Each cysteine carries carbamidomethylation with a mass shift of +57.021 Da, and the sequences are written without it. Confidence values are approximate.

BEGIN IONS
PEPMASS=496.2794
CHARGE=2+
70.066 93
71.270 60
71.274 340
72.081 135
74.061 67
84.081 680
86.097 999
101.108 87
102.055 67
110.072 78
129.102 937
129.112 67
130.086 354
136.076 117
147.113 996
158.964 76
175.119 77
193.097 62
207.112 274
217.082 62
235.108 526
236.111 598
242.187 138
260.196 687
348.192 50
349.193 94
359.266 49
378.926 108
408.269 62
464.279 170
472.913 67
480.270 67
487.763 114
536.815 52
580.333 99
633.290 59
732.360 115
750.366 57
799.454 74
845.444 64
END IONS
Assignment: KLM[Oxidation]DEVIK (confident, 99%)
PTMs: oxidation on M3
Elemental formula: C43H78N10O14S
Calculated monoisotopic mass: 990.5420 Da
Matched intensity: 65%
Cleavages seen: 4 of 7
Protein: Exosome complex component RRP43 (EXOSC8, Q96B26)
Protein's organism: Homo sapiens
Precursor neutral mass: 990.544 Da
Assigned peaks: 72.081 (immonium V), 84.081 (immonium K-17), 86.097 (immonium L/I), 101.108 (a1), 102.055 (immonium E), 129.102 (y1-18), 130.086 (y1-17), 147.113 (y1), 242.187 (b2), 260.196 (y2), 359.266 (y3), 464.279 (precursor-64^2+), 487.763 (precursor-17^2+), 633.290 (b5), 732.360 (b6), 750.366 (y6), 799.454 (y7-64), 845.444 (b7)

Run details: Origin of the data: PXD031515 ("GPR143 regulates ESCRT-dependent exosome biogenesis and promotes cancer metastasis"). The sample was sourced from Homo sapiens. Instrument used: Q Exactive.